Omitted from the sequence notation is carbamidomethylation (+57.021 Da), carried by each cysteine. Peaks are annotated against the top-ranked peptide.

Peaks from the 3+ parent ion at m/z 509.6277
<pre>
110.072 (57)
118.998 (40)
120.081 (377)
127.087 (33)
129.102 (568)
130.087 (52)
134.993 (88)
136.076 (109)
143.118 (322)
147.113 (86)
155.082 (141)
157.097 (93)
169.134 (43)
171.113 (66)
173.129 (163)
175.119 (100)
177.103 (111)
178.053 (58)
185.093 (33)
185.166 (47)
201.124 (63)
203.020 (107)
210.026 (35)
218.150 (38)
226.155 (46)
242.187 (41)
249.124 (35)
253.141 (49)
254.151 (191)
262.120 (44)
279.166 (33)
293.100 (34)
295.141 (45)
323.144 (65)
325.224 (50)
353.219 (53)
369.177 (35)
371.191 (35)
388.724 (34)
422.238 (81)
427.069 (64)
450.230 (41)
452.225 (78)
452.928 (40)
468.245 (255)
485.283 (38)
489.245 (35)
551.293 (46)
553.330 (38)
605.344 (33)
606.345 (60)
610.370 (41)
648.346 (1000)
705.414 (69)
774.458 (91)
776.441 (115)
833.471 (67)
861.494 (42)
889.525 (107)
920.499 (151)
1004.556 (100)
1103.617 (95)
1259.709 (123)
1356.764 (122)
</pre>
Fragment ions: 648.346 [y5] | 143.118 [a2] | 468.245 [internal PGVVD] | 254.151 [internal PGV] | 1259.709 [y11] | 1356.764 [y12] | 776.441 [y6] | 136.076 [imm Y] | 889.525 [y7] | 175.119 [y1] | 1004.556 [y8] | 1103.617 [y9] | 452.225 [y3] | 171.113 [b2] | 353.219 [internal PGVV] | 325.224 [internal KPV] | 551.293 [y4] | 452.928 [y12^3] | 371.191 [internal GVVD] | 388.724 [y6^2]
Sequences that fit:
1. GIPGVVDIKPVYNR [0.99]
Modifications: none; Chemical formula: C70H115N19O19; Theoretical neutral mass: 1525.8617 Da; Precursor error: -0.3 ppm; Matched intensity: 46%; Backbone bonds with an ion: 10 of 13; Protein: Nucleoporin NUP170 (NUP170, P38181); Residues: 706-719; Organism: Saccharomyces cerevisiae; Cleavage: one end was not made by the enzyme; Order not fixed by the main ion series: G1-I2, G4-V5, Y12-N13

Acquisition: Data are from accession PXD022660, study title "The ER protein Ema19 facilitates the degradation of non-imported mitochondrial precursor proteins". Organisms in this study: Chlamydomonas reinhardtii and Saccharomyces cerevisiae. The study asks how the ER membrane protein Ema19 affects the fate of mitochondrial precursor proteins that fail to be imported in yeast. Sample conditions: material: cell lysate; medium: full medium with 2% glucose; extract: GFP-Trap co-immunoprecipitation, on-bead tryptic digest. The protease here was trypsin. Spectra were acquired on Q Exactive HF. Multiply charged fragments may be listed at their singly charged m/z, since the data were charge-deconvoluted.